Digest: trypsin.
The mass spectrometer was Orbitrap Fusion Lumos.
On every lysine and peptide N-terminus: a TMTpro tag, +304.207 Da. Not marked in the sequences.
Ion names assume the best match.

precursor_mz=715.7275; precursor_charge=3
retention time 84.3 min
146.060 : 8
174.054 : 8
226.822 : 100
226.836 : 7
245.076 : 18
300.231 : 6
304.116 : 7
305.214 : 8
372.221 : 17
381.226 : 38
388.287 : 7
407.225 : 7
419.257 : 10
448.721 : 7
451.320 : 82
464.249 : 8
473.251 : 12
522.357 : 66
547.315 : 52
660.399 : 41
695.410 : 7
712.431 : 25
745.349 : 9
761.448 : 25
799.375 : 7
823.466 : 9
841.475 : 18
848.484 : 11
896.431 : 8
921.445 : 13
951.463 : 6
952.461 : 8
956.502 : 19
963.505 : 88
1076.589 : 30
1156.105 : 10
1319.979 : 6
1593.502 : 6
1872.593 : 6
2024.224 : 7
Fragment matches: 451.320: y1 +K, 522.357: y2 +A, 712.431: y3 +W(+3.99), 841.475: y4 +E, 956.502: y5 +D, 419.257: b1 +N, 547.315: b2 +Q, 660.399: b3 +L, 761.448: b4 +T, 848.484: b5 +S, 963.505: b6 +D, 1076.589: b7 +L, 695.410: y3-NH3, 823.466: y4-H2O, 245.076: internal DE, 304.116: internal TSD, 305.214: intact tag
First choice: NQLTSDLLDEW(+3.99)AK - 90%
PTMs: oxidation to kynurenine on W11
Chemical formula: C82[13C]14H155N19[15N]4O31
Calculated monoisotopic mass: 2144.1610 Da
Order not fixed by the main ion series: none